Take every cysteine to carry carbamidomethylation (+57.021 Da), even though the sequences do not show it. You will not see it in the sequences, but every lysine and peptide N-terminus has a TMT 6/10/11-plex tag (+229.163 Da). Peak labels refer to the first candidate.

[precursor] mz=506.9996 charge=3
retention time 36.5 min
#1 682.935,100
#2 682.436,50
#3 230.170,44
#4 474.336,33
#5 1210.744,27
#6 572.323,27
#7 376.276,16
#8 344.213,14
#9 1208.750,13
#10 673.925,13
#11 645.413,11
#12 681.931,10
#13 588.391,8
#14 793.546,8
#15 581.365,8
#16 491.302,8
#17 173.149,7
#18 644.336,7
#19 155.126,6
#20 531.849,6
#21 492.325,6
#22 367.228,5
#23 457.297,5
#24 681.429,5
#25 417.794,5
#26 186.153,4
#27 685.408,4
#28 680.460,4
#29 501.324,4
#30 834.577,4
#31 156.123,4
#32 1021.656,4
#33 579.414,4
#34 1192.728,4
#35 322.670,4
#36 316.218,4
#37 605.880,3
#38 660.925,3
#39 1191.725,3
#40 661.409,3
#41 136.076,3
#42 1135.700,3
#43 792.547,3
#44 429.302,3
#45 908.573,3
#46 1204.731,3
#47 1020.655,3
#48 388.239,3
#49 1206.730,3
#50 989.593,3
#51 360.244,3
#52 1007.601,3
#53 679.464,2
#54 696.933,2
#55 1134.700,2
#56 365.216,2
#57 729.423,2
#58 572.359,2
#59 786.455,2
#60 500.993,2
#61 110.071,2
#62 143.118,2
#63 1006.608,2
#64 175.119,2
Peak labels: 230.170 whole tag, 316.218 a1, 344.213 b1, 376.276 y1, 417.794 y3++, 429.302 a2, 457.297 b2, 474.336 y4++, 500.993 precursor-H2O+++, 501.324 precursor-NH3+++, 531.849 y5++, 572.323 b3, 572.359 b6++, 588.391 y6++, 685.408 b4, 786.455 b5, 834.577 y3
Sequence: NLDITKK, probability 0.99
Modified residues: only the fixed ones; Chemical formula: C60[13C]12H126N13[15N]3O18; Explained intensity: 33%; Organism: Rattus norvegicus; Precursor neutral mass: 1517.977 Da; Order not fixed by the main ion series: none

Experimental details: The sample comes from Rattus norvegicus. Protease for the digest: trypsin. Fragment spectra were generated by HCD and measured on Q Exactive.